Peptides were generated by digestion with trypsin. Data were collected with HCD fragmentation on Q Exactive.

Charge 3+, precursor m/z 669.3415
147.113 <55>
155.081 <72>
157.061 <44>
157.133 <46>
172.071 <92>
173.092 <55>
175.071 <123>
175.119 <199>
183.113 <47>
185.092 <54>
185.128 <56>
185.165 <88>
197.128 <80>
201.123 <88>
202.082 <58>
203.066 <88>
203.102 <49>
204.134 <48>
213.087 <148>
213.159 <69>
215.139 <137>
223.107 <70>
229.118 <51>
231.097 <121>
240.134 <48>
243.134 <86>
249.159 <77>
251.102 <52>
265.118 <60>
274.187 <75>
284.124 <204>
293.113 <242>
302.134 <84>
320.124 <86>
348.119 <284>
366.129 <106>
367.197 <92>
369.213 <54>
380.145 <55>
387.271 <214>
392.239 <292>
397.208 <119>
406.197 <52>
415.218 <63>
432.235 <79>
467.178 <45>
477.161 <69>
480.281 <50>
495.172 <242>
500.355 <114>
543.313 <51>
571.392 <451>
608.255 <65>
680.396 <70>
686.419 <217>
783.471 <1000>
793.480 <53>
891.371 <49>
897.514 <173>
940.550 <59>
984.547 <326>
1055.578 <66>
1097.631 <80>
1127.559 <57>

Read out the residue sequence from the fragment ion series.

A precursor at m/z 669.3415 with charge 3+ means a neutral mass of 2005.003 Da.

y series, read from the C-terminus, beginning at water plus a proton (19.018):
y1 175.119: +156.101 = R
y2 274.187: +99.068 = V
y3 387.271: +113.084 = L/I
y4 500.355: +113.084 = L/I
y5 571.392: +71.037 = A
y6 686.419: +115.027 = D
y7 783.471: +97.052 = P
y8 897.514: +114.043 = N
y9 984.547: +87.033 = S
y10 1097.631: +113.084 = L/I
Spacing between the final y ion and MH+: 908.38 = a gap (residues unknown)

From the N-terminus, the b series, with one proton (1.007) as its origin:
b2 203.066: +202.059 = a gap that fits A + M, or D + S (order open)
b3 366.129: +163.063 = Y
b4 495.172: +129.043 = E
b5 608.255: +113.083 = L/I

Joining the ladders at b 608.255 and y 1097.631: 301.13 = a gap (residues unknown)

The steps fix (202.059 Da)YEL(301.13 Da)LSNPDALLVR, where a mass stands for residues that they leave open. I and L are not distinguished.

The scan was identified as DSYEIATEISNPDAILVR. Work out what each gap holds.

202.059 = DS (calculated 202.059)
301.13 = ATE (calculated 301.127)
The peptide's calculated mass is 2005.000 Da.

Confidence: near certain, 99%
Peak assignments: 155.08 AT-H2O internal, 157.13 IA-CO internal, 173.09 AT internal, 175.07 a2, 175.12 y1, 183.11 IS-H2O internal, 185.09 PD-CO internal, 185.13 IA internal, 185.17 LV-CO internal, 201.12 IS internal, 202.08 SN internal, 203.07 b2, 203.10 TE-CO internal, 213.09 PD internal, 213.16 LV internal, 215.14 EI-CO internal, 223.11 SY-CO internal, 231.10 TE internal, 243.13 EI internal, 251.10 SY internal, 265.12 YE-CO internal, 274.19 y2, 284.12 PDA internal, 293.11 YE internal, 302.13 ATE internal, 348.12 b3-H2O, 366.13 b3, 380.15 SYE internal, 387.27 y3, 392.24 y7^2, 397.21 PDAI internal, 406.20 YEI internal, 415.22 EIAT internal, 467.18 a4, 477.16 b4-H2O, 495.17 b4, 500.36 y4, 571.39 y5, 608.26 b5, 686.42 y6, 783.47 y7, 891.37 b8-H2O, 897.51 y8, 984.55 y9, 1097.63 y10